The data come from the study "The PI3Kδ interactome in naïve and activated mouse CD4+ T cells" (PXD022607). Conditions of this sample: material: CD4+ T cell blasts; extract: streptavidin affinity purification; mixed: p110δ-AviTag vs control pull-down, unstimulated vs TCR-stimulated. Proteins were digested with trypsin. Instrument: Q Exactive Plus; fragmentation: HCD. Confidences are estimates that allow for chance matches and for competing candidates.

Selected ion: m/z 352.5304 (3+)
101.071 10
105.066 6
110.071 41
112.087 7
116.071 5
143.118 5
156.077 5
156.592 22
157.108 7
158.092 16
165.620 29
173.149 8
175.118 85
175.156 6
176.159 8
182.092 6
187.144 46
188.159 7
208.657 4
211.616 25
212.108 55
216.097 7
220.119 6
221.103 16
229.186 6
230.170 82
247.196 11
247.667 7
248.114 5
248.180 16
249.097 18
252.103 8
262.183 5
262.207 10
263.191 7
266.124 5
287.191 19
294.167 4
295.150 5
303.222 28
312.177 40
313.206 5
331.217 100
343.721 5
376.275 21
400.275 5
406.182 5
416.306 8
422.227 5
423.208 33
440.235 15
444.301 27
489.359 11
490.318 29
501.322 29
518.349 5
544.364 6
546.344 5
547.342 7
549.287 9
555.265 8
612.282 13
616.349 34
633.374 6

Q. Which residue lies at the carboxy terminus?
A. Arginine (R).

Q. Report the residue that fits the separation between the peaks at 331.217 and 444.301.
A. Gap 113.084: leucine or isoleucine (L/I), residue mass 113.084.

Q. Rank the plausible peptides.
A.
  (tmt)-TLGDQHR (99%)

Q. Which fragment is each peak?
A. y1 175.118, y2 312.177, y2(2+) 156.592, y3 440.235, y4 555.265, y5 612.282, b1 331.217, b2 444.301, b3 501.322, b4 616.349, y1-18 157.108, y1-17 158.092, y2-18 294.167, y2-17 295.150, y3-18 422.227, y3-17 423.208, y3-17(2+) 212.108, a1 303.222, a2 416.306, int QH 266.124, imm. Q 101.071, imm. H 110.071, imm. R-17 112.087, cleaved tag 230.170

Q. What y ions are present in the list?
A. y1, y2, y3, y4 and y5.

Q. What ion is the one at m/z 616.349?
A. The ion at m/z 616.349 is b4, corresponding to the first 4 residues (TLGD), charge 1+.

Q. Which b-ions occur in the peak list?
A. b1, b2, b3 and b4.

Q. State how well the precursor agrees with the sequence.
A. Referenced to the computed m/z of 352.5314, the error is -2.7 ppm.